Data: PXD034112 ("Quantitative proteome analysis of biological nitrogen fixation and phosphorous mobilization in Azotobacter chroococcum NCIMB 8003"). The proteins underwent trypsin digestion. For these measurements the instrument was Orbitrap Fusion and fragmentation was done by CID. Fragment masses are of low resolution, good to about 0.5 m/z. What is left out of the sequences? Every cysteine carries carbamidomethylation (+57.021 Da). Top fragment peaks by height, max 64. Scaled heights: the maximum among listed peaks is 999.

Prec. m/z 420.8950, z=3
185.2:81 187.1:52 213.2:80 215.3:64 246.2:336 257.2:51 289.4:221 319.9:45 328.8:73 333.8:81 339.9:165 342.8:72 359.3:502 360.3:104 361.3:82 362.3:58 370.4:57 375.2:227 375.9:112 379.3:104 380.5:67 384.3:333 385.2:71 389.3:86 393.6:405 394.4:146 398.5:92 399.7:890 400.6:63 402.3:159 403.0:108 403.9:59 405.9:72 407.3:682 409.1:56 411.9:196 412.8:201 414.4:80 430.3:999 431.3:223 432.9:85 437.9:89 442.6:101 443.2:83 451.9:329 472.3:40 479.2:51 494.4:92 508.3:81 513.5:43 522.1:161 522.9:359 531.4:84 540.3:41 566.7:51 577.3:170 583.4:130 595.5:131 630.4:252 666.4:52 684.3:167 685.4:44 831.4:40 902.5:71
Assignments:
  246.2 y2 +AR
  359.3 y3 +L
  430.3 y4 +A
  577.3 y5 +M[Oxidation]
  289.4 y5 2+
  339.9 y6 2+ +T
  595.5 y11 2+
  379.3 b4
  583.4 b6 +GF
  684.3 b7 +T
  342.8 b7 2+
  831.4 b8 +M[Oxidation]
  902.5 b9 +A
  451.9 b9 2+
  508.3 b10 2+ +L
  432.9 y8-H2O 2+
  666.4 b7-H2O
  333.8 b7-H2O 2+
  407.3 b8-H2O 2+
  360.3 y3 13C
  431.3 y4 13C
  685.4 b7 13C
What it could be: {"AGIHGFTM[Oxidation]ALAR": "99%"}
Modified residues: oxidation on M8
Molecular formula: C55H89N17O15S
Precursor error: +14.8 ppm
Matched intensity: 46%
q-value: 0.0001
Residues whose order the peaks leave open: G2-H4, G5-F6, A11-R12